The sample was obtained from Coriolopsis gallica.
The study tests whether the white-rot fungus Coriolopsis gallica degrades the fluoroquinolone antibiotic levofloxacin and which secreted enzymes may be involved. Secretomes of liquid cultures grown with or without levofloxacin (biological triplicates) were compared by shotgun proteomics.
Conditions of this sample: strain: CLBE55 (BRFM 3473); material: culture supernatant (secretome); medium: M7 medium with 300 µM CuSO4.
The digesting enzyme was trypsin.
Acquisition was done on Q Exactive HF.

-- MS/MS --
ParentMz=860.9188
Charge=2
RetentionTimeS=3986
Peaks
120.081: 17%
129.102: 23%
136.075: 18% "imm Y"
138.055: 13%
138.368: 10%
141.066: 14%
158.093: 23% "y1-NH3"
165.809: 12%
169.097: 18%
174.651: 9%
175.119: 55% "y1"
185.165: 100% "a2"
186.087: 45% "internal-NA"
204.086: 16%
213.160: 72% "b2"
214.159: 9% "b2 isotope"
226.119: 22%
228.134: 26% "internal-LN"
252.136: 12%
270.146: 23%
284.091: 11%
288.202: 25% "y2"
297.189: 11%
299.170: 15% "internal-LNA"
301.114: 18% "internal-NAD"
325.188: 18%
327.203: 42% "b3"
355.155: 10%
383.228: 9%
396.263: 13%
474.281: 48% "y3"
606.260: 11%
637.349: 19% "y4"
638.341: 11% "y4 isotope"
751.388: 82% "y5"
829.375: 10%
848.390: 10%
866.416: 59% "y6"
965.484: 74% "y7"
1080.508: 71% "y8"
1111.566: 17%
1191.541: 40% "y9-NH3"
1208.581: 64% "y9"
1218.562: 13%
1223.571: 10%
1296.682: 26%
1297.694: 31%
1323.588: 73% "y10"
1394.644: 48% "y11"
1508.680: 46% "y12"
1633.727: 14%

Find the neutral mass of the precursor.
1719.823 Da, from (m/z − 1.00728) × 2.

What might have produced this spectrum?
VLNADQDVDNYWIR
Chance of being right: 99%

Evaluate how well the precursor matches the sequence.
The error is +0.8 ppm, given a calculated m/z of 860.9181.

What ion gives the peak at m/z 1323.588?
What appears at m/z 1323.588 is y10, namely the last 10 residues (DQDVDNYWIR), charge 1+.

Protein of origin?
laccase (lac1, Q1W6B1), residues 267 to 280; the same sequence is also encoded elsewhere (other genes: 3).

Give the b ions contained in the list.
b2 and b3.